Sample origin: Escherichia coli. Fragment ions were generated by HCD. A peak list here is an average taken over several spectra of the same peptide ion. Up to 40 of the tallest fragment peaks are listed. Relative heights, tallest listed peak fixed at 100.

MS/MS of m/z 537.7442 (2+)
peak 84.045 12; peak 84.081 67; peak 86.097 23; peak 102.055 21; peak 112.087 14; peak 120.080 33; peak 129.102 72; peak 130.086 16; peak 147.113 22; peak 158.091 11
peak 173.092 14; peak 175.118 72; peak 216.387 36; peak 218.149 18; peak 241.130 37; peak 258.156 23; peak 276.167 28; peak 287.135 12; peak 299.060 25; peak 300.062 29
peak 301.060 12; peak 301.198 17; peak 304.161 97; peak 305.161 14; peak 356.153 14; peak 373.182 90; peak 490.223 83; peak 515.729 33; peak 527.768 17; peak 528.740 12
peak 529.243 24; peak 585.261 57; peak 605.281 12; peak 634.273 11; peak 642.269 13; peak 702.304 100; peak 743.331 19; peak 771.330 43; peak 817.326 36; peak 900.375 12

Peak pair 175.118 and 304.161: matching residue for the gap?
The gap amounts to 129.043; the matching residue is glutamate (E) at residue mass 129.043.

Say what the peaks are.
y1 +R (175.118) | y2 +E (304.161) | y4 +GE (490.223) | y6 +PD (702.304) | y7 +D (817.326) | b2 +TR (258.156) | b3 +D (373.182) | b5 +PD (585.261) | b6 +G (642.269) | b7 +E (771.330) | b8 +E (900.375) | y1-NH3 (158.091) | y2-NH3 (287.135) | b2-NH3 (241.130) | b3-NH3 (356.153) | a7 (743.331) | precursor-H2O++ (528.740) | E-H2O immonium (84.045) | E immonium (102.055) | R-NH3 immonium (112.087) | y2 iso1 (305.161)

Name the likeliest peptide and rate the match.
TRDPDGEER - very strong

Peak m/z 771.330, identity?
m/z 771.330 corresponds to b7, i.e. the first 7 residues (TRDPDGE), charge 1+.

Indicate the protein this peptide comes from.
NADH-quinone oxidoreductase subunit I (nuoI, P0AFD6), residues 51 to 59.

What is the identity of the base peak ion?
The ion observed at m/z 702.304 is y6. It represents the last 6 residues (PDGEER), charge 1+.